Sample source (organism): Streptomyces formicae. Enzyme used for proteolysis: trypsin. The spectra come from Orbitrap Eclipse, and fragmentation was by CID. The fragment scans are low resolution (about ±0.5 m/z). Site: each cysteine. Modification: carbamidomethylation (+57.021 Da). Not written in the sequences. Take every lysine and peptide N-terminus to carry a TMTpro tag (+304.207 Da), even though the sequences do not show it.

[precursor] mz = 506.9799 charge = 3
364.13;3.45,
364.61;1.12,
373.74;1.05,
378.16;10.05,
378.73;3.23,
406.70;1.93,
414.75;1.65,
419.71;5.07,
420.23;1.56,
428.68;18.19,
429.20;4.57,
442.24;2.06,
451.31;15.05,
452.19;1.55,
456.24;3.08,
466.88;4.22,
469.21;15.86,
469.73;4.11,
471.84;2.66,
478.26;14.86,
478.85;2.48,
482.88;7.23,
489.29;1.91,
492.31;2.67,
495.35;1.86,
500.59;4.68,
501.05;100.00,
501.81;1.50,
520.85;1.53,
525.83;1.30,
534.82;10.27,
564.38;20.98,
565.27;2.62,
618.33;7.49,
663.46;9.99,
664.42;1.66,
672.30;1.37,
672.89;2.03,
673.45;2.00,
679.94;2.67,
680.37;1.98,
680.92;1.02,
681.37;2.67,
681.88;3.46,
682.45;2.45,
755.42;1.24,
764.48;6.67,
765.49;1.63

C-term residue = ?
Lysine, symbol K.

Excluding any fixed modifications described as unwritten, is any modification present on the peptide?
No, there is none to report.

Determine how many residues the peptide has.
8 residues in total.

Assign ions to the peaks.
378.16 = b4++, 428.68 = b5++, 451.31 = y1, 452.19 = y1 13C, 469.21 = b6-H2O++, 501.05 = precursor-H2O+++, 534.82 = b7++, 564.38 = y2, 565.27 = y2 13C, 618.33 = b3, 663.46 = y3, 664.42 = y3 13C, 764.48 = y4, 765.49 = y4 13C

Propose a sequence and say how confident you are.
{"NQAHTVIK": "99%"}

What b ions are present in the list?
b3, b4, b5 and b7.

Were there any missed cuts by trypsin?
Missed cleavages: none.